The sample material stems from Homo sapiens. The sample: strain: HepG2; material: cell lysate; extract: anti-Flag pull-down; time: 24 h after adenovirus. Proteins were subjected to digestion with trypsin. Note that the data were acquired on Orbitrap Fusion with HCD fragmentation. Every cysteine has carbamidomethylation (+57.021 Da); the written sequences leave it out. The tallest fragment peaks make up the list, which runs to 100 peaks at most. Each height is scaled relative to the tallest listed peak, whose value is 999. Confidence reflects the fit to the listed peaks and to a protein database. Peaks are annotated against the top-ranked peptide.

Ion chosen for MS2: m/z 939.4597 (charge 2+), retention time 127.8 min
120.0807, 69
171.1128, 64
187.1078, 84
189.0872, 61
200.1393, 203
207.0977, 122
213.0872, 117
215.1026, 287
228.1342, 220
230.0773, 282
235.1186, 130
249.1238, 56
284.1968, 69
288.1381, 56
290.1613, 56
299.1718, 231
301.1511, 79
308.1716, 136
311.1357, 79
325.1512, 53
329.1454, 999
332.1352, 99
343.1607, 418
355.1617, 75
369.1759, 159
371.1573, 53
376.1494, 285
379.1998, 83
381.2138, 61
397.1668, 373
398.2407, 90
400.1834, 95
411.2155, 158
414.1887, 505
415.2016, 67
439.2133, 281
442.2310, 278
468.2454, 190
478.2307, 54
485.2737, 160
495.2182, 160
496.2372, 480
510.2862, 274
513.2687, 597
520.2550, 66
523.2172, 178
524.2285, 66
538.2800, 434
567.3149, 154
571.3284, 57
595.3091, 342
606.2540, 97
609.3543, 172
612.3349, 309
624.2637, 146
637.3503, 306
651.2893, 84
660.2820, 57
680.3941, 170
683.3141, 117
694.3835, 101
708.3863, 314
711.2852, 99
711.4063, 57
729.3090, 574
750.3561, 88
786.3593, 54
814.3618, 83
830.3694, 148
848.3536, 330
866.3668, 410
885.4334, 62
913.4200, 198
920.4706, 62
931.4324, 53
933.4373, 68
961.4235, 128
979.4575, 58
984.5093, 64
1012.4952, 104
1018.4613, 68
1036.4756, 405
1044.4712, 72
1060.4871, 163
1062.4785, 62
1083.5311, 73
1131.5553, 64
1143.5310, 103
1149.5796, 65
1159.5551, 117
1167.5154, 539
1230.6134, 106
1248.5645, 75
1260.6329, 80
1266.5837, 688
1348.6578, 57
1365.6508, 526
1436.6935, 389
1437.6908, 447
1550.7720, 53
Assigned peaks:
imm. F: 120.0807
int AV: 171.1128
a2: 187.1078
y2-H2O: 189.0872
int NL-CO: 200.1393
y2: 207.0977
int PD: 213.0872
b2: 215.1026
int NL: 228.1342
int DN: 230.0773
int HP: 235.1186
int FT: 249.1238
int LAV: 284.1968
int VMG: 288.1381
int NLA: 299.1718
a3: 301.1511
int GLH: 308.1716
b3-H2O: 311.1357
b3: 329.1454
int DNL: 343.1607
int PDY: 376.1494
int NLAV: 398.2407
int MGLH: 439.2133
b4: 442.2310
a5: 485.2737
b5-NH3: 496.2372
b5: 513.2687
int PDYF: 523.2172
b6-NH3: 595.3091
b6: 612.3349
int PDYFT: 624.2637
b7-NH3: 694.3835
b7: 711.4063
y6: 729.3090
y7-H2O: 848.3536
y7: 866.3668
y8: 979.4575
y9-H2O: 1018.4613
y9: 1036.4756
y10: 1167.5154
y11-H2O: 1248.5645
y11: 1266.5837
y12: 1365.6508
y13: 1436.6935
y13+i: 1437.6908
Proposed peptide: VDNLAVVMGLHPDYFTS (0.99)
Mods: none
Molecular formula: C85H128N20O26S
Calculated mass: 1876.9029 Da
Precursor error: +1.0 ppm
Bonds covered: 11 of 16
From protein: Sestrin-2 (SESN2, P58004)
Position in protein: 76-92
Precursor neutral mass: 1876.905 Da
Peptide ends: one end was not made by the enzyme